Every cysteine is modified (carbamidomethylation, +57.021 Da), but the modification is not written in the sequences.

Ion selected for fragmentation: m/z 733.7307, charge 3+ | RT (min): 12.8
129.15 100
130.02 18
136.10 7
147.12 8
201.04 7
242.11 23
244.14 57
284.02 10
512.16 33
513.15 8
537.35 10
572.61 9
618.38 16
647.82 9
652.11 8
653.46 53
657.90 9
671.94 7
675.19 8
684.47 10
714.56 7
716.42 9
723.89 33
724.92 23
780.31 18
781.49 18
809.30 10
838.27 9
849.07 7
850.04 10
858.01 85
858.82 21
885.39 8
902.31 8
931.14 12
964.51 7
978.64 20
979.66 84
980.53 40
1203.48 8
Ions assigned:
  147.12 y1 +K
  244.14 y2 +P
  780.31 y7
  618.38 y11 2+
  675.19 y12 2+ +N
  723.89 y13 2+ +P
  781.49 y14 2+ +D
  838.27 y15 2+ +I
  902.31 y16 2+ +E
  931.14 y17 2+ +G
  979.66 y18 2+ +P
  653.46 y18 3+
  242.11 b2 +LK
  964.51 b9
  978.64 b18 2+
  129.15 y1-H2O
Candidate peptides:
- LKPGEIDPNPETKPARPDPK, 0.99
Molecular formula: C97H159N27O31
Cleavages seen: 11 of 19
Observed mass: 2198.170 Da
Order not fixed by the main ion series: L1-K2, P10-K13, P14-D18

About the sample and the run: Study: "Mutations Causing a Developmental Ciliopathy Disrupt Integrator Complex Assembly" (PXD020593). Species in the dataset: Drosophila melanogaster and Homo sapiens. The digest was prepared with trypsin. Recorded on Orbitrap Fusion. Fragment m/z values are accurate only to about 0.5.